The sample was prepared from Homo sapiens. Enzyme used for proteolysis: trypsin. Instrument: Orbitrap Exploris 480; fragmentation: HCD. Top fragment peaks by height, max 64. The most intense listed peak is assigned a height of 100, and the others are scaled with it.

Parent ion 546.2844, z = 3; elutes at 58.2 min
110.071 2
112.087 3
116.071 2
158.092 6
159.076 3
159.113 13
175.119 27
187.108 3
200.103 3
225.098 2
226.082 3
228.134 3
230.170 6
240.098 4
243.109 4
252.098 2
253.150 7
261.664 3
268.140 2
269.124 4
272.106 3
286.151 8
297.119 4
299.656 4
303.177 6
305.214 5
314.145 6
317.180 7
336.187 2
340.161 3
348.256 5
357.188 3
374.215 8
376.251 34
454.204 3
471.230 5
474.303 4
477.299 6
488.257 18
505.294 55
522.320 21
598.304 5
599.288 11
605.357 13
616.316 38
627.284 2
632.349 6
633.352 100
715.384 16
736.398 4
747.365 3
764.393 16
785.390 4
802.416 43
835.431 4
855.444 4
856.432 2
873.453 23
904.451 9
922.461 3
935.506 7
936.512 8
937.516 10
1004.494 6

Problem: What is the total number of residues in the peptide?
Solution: The peptide has 12 residues.

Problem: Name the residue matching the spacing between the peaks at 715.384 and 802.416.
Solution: The gap amounts to 87.032; the matching residue is serine (S) at residue mass 87.032.

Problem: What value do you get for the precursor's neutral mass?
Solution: A neutral mass of 1635.831 Da follows from (m/z − 1.00728) × 3.

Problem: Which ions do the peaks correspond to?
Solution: 175.119 y(1) | 303.177 y(2) | 374.215 y(3) | 488.257 y(4) | 616.316 y(5) | 715.384 y(6) | 802.416 y(7) | 873.453 y(8) | 1004.494 y(9) | 376.251 b(1) | 505.294 b(2) | 633.352 b(3) | 764.393 b(4) | 835.431 b(5) | 922.461 b(6) | 158.092 y(1)-17 | 286.151 y(2)-17 | 357.188 y(3)-17 | 471.230 y(4)-17 | 599.288 y(5)-17 | 785.390 y(7)-17 | 855.444 y(8)-18 | 856.432 y(8)-17 | 747.365 b(4)-17 | 904.451 b(6)-18 | 348.256 a(1) | 477.299 a(2) | 605.357 a(3) | 736.398 a(4) | 159.076 internal AS | 159.113 internal SV-28 | 187.108 internal SV | 200.103 internal AQ | 228.134 internal VQ | 243.109 internal QN | 314.145 internal QNA | 112.087 imm(R-17) | 305.214 whole tag

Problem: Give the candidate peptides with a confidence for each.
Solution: [TMTpro]-AEQMASVQNAQR
ID confidence: 0.99

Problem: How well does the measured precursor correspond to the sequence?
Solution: Using the theoretical m/z of 546.2847, one obtains an error of -0.6 ppm.

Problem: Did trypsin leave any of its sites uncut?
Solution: No site was missed.

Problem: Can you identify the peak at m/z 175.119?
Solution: mz=175.119; ion=y(1); description=the last residue (R), charge 1+